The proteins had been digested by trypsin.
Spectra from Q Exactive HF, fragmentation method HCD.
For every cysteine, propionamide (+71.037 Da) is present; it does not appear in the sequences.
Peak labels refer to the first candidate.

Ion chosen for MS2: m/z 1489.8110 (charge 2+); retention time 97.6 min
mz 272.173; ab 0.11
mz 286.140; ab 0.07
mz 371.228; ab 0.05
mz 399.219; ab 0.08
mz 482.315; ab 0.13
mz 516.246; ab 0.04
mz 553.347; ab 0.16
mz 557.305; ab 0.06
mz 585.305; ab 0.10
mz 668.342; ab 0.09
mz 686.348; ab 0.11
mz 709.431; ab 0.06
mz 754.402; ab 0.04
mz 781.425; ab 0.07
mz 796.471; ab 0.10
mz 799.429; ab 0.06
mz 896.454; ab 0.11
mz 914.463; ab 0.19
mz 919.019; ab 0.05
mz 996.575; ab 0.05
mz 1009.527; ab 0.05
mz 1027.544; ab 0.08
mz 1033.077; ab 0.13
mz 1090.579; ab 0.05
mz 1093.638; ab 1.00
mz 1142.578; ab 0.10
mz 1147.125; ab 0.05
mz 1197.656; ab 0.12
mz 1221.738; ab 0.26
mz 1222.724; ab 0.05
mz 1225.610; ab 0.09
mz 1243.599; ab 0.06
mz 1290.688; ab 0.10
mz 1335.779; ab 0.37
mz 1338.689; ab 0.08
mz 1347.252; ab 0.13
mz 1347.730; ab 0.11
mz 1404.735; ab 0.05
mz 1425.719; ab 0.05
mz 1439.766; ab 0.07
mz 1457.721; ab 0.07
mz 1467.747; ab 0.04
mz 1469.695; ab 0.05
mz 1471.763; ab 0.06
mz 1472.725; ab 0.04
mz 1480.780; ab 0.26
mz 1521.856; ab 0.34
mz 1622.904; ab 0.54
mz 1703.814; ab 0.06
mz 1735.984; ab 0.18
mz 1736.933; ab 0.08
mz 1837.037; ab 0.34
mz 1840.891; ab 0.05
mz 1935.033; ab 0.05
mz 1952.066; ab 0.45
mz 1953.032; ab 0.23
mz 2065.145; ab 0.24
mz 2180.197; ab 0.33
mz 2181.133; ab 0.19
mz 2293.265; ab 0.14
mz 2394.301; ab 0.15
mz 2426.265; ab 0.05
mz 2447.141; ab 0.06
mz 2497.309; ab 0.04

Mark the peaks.
272.17 is y2 | 482.32 is y4 | 553.35 is y5 | 709.43 is y7 | 796.47 is y8 | 996.58 is y10 | 1093.64 is y11 | 1221.74 is y12 | 1335.78 is y13 | 1521.86 is y14 | 1622.90 is y15 | 1735.98 is y16 | 1837.04 is y17 | 919.02 is y17(2+) | 1952.07 is y18 | 2065.15 is y19 | 1033.08 is y19(2+) | 2180.20 is y20 | 1090.58 is y20(2+) | 2293.27 is y21 | 1147.13 is y21(2+) | 2394.30 is y22 | 1197.66 is y22(2+) | 1290.69 is y23(2+) | 1347.25 is y24(2+) | 1404.74 is y25(2+) | 286.14 is b3 | 399.22 is b4 | 585.31 is b5 | 686.35 is b6 | 799.43 is b7 | 914.46 is b8 | 1027.54 is b9 | 1142.58 is b10 | 2426.27 is b22 | 2497.31 is b23 | 1935.03 is y18-NH3 | 668.34 is b6-H2O | 781.43 is b7-H2O | 896.45 is b8-H2O | 1009.53 is b9-H2O | 1225.61 is b11-H2O | 1338.69 is b12-H2O | 1439.77 is b13-H2O | 371.23 is a4 | 557.31 is a5 | 1480.78 is precursor-H2O(2+) | 516.25 is DLWT internal

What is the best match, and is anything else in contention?
  LGDLWTLDIDTLTWNKPSLSGVAPLPR - 0.99

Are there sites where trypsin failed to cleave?
None.

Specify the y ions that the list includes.
y2, y4, y5, y7, y8, y10, y11, y12, y13, y14, y15, y16, y17, y18, y19, y20, y21, y22, y23, y24 and y25.